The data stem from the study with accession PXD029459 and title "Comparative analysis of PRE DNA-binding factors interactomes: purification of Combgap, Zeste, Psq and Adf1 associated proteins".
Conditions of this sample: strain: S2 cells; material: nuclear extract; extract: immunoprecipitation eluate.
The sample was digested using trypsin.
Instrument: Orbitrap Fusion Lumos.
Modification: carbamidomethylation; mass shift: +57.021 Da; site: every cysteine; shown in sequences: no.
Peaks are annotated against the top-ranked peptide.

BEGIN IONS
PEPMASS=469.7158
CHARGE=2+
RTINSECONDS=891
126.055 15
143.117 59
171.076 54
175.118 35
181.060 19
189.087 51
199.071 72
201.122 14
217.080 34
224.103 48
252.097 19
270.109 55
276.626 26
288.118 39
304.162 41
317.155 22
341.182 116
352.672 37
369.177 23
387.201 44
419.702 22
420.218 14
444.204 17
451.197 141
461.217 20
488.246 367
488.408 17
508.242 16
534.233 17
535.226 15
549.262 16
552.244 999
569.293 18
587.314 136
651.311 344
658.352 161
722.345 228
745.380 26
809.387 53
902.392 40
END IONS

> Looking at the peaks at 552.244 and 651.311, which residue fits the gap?
The gap comes to 99.067. The residue that fits is valine (V), residue mass 99.068.

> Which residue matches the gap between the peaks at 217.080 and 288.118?
Between the peaks lies a gap of 71.038, matching alanine (A), for which the residue mass is 71.037.

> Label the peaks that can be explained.
175.118	y1 +R
304.162	y2 +E
451.197	y3 +M[Oxidation]
552.244	y4 +T
276.626	y4++
651.311	y5 +V
722.345	y6 +A
809.387	y7 +S
217.080	b2 +ES
288.118	b3 +A
387.201	y3-CH4SO
488.246	y4-CH4SO
534.233	y4-H2O
535.226	y4-NH3
587.314	y5-CH4SO
317.155	y5-H2O++
658.352	y6-CH4SO
352.672	y6-H2O++
745.380	y7-CH4SO
199.071	b2-H2O
270.109	b3-H2O
369.177	b4-H2O
189.087	a2
201.122	int(VT)

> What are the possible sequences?
ESAVTM[Oxidation]ER
Estimated probability: 99%

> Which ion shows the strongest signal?
m/z: 552.244 | Ion: y4 | Description: the last 4 residues (TMER), charge 1+

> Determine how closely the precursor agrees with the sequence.
The mass error is -0.5 ppm, as the calculated m/z is 469.7160.

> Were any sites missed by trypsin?
Zero.